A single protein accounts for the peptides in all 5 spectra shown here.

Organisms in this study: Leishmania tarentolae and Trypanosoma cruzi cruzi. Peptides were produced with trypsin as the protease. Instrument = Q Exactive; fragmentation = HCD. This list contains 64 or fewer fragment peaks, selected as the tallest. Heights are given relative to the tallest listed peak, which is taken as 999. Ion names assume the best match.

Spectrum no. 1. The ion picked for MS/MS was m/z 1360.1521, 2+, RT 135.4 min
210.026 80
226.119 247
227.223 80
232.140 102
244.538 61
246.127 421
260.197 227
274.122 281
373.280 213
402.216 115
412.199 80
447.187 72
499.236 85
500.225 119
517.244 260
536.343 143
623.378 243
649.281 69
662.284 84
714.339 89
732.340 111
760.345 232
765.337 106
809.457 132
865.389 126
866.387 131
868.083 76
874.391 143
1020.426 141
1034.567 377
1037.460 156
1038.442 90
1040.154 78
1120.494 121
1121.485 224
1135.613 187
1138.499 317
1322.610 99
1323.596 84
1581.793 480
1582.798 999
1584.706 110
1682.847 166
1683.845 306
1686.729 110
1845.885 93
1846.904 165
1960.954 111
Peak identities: y13 (1581.793) | a2 (246.127) | y8 (1034.567) | b9 (1138.499) | y14 M+1 (1683.845) | b2 (274.122) | b4 (517.244) | internal-PQ (226.119) | y5 (623.378) | b6 (760.345) | y2 (260.197) | b9-NH3 (1121.485) | y3 (373.280) | y9 (1135.613) | y14 (1682.847) | y15 M+1 (1846.904) | b8 (1037.460) | b7 (874.391) | y4 (536.343) | b8-NH3 (1020.426) | y6 (809.457) | b9-H2O (1120.494) | b4-NH3 (500.225) | b3 (402.216) | y15 (1845.885) | b4-H2O (499.236) | internal-PQW (412.199) | internal-PSFD (447.187)
Peptide call: C[Carbamidomethyl]LKDGWNYTPSFDTPQWSYLLK
ID confidence: near certain
Runners-up: nothing close

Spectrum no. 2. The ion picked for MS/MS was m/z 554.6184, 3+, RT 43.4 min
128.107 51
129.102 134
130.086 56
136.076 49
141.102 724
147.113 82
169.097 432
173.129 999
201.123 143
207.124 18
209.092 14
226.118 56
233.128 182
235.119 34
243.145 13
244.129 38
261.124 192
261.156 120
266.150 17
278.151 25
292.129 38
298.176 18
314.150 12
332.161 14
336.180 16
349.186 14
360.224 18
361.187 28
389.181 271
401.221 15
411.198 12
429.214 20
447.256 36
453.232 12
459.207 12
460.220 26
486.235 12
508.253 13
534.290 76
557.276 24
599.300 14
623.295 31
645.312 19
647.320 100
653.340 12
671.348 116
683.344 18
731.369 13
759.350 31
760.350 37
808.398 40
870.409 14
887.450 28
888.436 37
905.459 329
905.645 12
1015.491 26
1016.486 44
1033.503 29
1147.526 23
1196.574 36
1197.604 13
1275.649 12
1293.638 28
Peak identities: a2 (173.129) | internal-PA-CO (141.102) | internal-PA (169.097) | y8 (905.459) | internal-PYQ (389.181) | internal-PY (261.124) | internal-PY-CO (233.128) | b2 (201.123) | y1-H2O (129.102) | y2 (261.156) | y6 (671.348) | y11++ (647.320) | y1 (147.113) | y5 (534.290) | y1-NH3 (130.086) | internal-QP (226.118) | Y immonium (136.076) | y9-NH3 (1016.486) | y2-NH3 (244.129) | internal-YQ (292.129) | internal-PYQPHH (760.350) | y8-NH3 (888.436) | y4 (447.256) | y10 (1196.574) | internal-PH (235.119) | internal-PYQPH (623.295) | y8-H2O (887.450) | y11 (1293.638) | internal-APYQ (460.220) | internal-PAPYQ (557.276) | internal-PAPY (429.214) | internal-PHHSSV (645.312) | b3 (298.176) | internal-PH-CO (207.124) | y3 (360.224) | internal-PAP (266.150) | y6++ (336.180) | internal-APY (332.161) | y2-H2O (243.145) | y9-H2O++ (508.253) | y13++ (731.369) | internal-HSSV (411.198) | y8++ (453.232) | internal-PYQP (486.235) | y6-H2O (653.340) | internal-PHHS (459.207)
Peptide call: SLPAPYQPHHSSVNK
ID confidence: near certain
Runners-up: nothing close

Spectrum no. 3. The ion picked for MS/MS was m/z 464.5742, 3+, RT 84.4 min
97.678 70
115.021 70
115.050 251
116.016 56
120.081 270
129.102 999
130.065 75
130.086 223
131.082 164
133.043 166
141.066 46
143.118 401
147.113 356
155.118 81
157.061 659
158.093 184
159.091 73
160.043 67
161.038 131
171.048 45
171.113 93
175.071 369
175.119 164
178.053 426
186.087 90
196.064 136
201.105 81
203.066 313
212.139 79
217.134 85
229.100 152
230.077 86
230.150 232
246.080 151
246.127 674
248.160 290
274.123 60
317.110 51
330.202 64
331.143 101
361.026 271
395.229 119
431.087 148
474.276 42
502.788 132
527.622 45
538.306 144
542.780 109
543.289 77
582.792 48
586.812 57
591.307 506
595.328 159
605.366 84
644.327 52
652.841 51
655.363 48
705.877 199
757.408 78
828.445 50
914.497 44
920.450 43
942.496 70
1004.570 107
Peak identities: y1-H2O (129.102) | a2 (175.071) | y1 (147.113) | b2 (203.066) | y2 (248.160) | F immonium (120.081) | y2-H2O (230.150) | y1-NH3 (130.086) | y10++ (595.328) | y9++ (538.306) | y8++ (502.788) | y3 (395.229) | y8 (1004.570) | y5 (605.366) | W immonium (159.091) | y10-NH3++ (586.812) | y11-NH3++ (644.327) | y11++ (652.841) | b3 (317.110) | y7++ (474.276)
Peptide call: SDNAGWRPIFTK
ID confidence: near certain
Runners-up: nothing close

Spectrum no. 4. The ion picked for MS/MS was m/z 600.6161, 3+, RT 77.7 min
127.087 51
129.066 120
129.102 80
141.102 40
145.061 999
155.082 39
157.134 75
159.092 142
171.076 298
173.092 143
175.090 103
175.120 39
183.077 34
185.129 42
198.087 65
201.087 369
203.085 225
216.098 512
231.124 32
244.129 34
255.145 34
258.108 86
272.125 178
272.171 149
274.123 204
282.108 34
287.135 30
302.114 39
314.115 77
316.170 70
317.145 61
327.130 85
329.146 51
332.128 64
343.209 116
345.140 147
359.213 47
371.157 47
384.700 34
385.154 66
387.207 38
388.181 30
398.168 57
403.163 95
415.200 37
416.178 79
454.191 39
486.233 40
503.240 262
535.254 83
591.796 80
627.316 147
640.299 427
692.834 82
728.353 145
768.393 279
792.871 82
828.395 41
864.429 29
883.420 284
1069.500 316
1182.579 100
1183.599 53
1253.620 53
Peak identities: b2 (145.061) | b3 (216.098) | y5 (640.299) | internal-AE (201.087) | y8 (1069.500) | y7 (883.420) | y6 (768.393) | y4 (503.240) | internal-AM (203.085) | internal-AMA (274.123) | internal-AEA (272.125) | y2 (272.171) | y10++ (627.316) | b4 (345.140) | y12++ (728.353) | internal-AE-CO (173.092) | W immonium (159.092) | internal-GA (129.066) | y3 (343.209) | internal-AM-CO (175.090) | y9 (1182.579) | internal-AEAM (403.163) | internal-GAE (258.108) | b4-H2O (327.130) | y8++ (535.254) | y13++ (792.871) | y11++ (692.834) | y9++ (591.796) | b5 (416.178) | internal-EAM-H2O (314.115) | internal-AL-CO (157.134) | internal-MAL (316.170) | b3-H2O (198.087) | internal-EAM (332.128) | a4 (317.145) | b5-H2O (398.168) | y10 (1253.620) | internal-GAEA (329.146) | internal-AL (185.129) | y14++ (828.395) | internal-ALWD (486.233) | internal-WD (302.114) | y1 (175.120) | internal-AMAL (387.207) | internal-LWD (415.200) | y2-NH3 (255.145) | internal-DK (244.129) | internal-AE-H2O (183.077) | y6++ (384.700) | a5 (388.181)
Peptide call: SGAEAMALWDKHC[Carbamidomethyl]APR
ID confidence: near certain
Runners-up: nothing close

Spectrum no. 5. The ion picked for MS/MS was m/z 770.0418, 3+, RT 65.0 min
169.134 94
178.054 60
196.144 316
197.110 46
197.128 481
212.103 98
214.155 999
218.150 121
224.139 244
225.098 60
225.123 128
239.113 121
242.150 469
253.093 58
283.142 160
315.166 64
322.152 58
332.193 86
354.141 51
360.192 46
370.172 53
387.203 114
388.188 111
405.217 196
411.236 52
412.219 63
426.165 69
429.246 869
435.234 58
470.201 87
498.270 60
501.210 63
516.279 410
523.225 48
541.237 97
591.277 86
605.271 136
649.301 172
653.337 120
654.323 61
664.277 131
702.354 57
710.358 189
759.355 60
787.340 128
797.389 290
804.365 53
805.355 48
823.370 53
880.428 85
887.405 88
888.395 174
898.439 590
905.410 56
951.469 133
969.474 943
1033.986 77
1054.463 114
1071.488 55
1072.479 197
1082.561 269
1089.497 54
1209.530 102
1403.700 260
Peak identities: a2 (214.155) | y10 (969.474) | y4 (429.246) | y9 (898.439) | b2 (242.150) | y5 (516.279) | y8 (797.389) | y11 (1082.561) | y14 (1403.700) | b2-H2O (224.139) | b9-NH3 (1072.479) | b3 (405.217) | y7 (710.358) | b7-NH3 (888.395) | b5-H2O (649.301) | internal-PNA (283.142) | b10-NH3++ (605.271) | y10-H2O (951.469) | b2-NH3 (225.123) | b6-NH3 (787.340) | y2 (218.150) | internal-HT (239.113) | y6 (653.337) | b3-H2O (387.203) | b3-NH3 (388.188) | b10-NH3 (1209.530) | internal-PN (212.103) | b7-H2O (887.405) | y3 (332.193) | y9-H2O (880.428) | y19++ (1033.986) | internal-YFD (426.165) | y3-NH3 (315.166) | internal-FDHT (501.210) | y4-NH3 (412.219) | y5-H2O (498.270) | internal-SH (225.098) | internal-DH (253.093) | internal-PSH (322.152) | internal-PSHL (435.234) | y14++ (702.354) | b7 (905.410) | b9-H2O (1071.488) | b9 (1089.497) | internal-SPNA (370.172) | b6 (804.365) | y4-H2O (411.236) | internal-DHT (354.141)
Peptide call: QLYFDHTPSHLATSGHSPNAK
ID confidence: near certain
Runners-up: nothing close

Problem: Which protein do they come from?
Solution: Uncharacterized protein (LtaPh_3007200, A0A640KLP6, Leishmania tarentolae).

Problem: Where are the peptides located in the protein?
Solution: SLPAPYQPHHSSVNK (47-61), SGAEAMALWDKHCAPR (133-148), SDNAGWRPIFTK (173-184), CLKDGWNYTPSFDTPQWSYLLK (185-206), QLYFDHTPSHLATSGHSPNAK (315-335).

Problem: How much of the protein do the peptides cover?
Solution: Coverage by residue: 86 of 397 (22%).